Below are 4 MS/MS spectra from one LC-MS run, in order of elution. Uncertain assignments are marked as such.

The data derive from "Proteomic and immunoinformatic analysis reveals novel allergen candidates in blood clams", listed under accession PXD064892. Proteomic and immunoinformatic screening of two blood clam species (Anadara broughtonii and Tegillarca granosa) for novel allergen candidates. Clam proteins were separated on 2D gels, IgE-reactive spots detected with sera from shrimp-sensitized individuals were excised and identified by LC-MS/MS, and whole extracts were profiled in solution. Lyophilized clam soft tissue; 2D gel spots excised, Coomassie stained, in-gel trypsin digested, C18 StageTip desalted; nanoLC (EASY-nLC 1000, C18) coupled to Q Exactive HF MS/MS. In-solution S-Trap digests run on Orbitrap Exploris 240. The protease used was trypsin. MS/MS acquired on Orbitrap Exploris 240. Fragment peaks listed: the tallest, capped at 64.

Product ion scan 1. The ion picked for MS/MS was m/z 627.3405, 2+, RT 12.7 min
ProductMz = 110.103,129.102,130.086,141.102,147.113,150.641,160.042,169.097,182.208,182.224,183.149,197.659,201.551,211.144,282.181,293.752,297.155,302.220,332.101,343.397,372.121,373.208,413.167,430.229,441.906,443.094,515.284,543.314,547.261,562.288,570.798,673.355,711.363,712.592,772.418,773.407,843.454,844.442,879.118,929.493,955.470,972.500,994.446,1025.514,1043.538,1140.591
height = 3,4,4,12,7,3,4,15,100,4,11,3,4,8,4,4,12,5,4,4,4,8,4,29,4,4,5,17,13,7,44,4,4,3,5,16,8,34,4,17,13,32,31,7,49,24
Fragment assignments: 147.113 (y1 +K), 373.208 (y3 +PE), 430.229 (y4 +G), 543.314 (y5 +L), 773.407 (y7 +TQ(deam)), 844.442 (y8 +A), 972.500 (y9 +Q), 1043.538 (y10 +A), 1140.591 (y11 +P), 570.798 (y11^2), 211.144 (b2 +IP), 282.181 (b3 +A), 711.363 (b7), 129.102 (y1-H2O), 130.086 (y1-NH3), 955.470 (y9-NH3), 562.288 (y11-NH3^2), 183.149 (a2), 141.102 (internal PA-CO), 169.097 (internal PA), 297.155 (internal PAQ)
Call: IPAQATQ(deam)LGPEK, 90%
Precursor mass error: +0.1 ppm | Backbone bonds with an ion: 9 of 11 | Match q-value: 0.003

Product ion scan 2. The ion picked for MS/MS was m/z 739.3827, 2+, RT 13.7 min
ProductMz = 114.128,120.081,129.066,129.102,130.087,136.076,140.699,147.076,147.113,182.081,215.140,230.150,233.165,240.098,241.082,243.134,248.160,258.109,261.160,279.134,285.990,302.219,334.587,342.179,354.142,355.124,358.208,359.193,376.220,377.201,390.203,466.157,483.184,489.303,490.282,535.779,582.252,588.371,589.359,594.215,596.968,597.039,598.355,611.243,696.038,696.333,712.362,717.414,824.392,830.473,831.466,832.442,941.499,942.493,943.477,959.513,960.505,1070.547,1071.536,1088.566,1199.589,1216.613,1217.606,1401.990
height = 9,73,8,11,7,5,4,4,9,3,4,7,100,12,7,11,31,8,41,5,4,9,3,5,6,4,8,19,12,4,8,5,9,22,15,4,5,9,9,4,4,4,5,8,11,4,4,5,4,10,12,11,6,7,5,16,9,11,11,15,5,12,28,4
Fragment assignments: 147.113 (y1 +K), 248.160 (y2 +T), 376.220 (y3 +Q), 489.303 (y4 +L), 588.371 (y5 +V), 717.414 (y6 +Q(deam)), 832.442 (y7 +N(deam)), 960.505 (y8 +Q), 1088.566 (y9 +Q), 1217.606 (y10 +E), 261.160 (b2 +FL), 390.203 (b3 +E), 129.102 (y1-H2O), 130.087 (y1-NH3), 230.150 (y2-H2O), 358.208 (y3-H2O), 359.193 (y3-NH3), 942.493 (y8-H2O), 943.477 (y8-NH3), 1070.547 (y9-H2O), 1071.536 (y9-NH3), 535.779 (y9-H2O^2), 1199.589 (y10-H2O), 233.165 (a2), 215.140 (internal LE-CO), 240.098 (internal EQ-H2O), 243.134 (internal LE), 258.109 (internal EQ), 120.081 (immonium F)
Call: FLEQQN(deam)Q(deam)VLQTK, 70% / FLEQ(deam)QNQ(deam)VLQTK, 15% / FLEQQ(deam)NQ(deam)VLQTK, 10%

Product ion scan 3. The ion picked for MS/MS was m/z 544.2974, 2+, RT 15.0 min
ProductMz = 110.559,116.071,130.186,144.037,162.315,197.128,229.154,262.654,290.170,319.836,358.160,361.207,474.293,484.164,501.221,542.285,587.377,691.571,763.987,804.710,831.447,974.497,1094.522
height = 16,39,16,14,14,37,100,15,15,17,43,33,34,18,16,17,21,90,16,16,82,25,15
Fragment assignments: 290.170 (y2 +E(me)K), 361.207 (y3 +A), 474.293 (y4 +L), 587.377 (y5 +L), 831.447 (y7 +DE), 974.497 (y8 +E(me)), 501.221 (b4), 229.154 (a2), 358.160 (internal DEL)
Call: LE(me)DELLAE(me)K, 90%
Precursor mass error: -0.6 ppm | Backbone bonds with an ion: 6 of 8 | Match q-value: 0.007

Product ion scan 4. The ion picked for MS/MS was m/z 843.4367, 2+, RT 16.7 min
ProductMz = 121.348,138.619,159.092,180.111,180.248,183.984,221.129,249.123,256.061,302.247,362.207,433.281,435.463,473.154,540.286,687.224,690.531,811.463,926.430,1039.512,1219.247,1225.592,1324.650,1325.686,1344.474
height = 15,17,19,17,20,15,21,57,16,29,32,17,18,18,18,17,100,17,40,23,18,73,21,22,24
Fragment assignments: 540.286 (y4), 926.430 (y7 +NE(me)E), 1039.512 (y8 +I), 1225.592 (y9 +W), 1324.650 (y10 +V), 249.123 (b2 +TF), 362.207 (b3 +L), 221.129 (a2), 159.092 (immonium W)
Call: TFLVWINE(me)EDHLR, 45% / TFLVWINEE(me)DHLR, 45%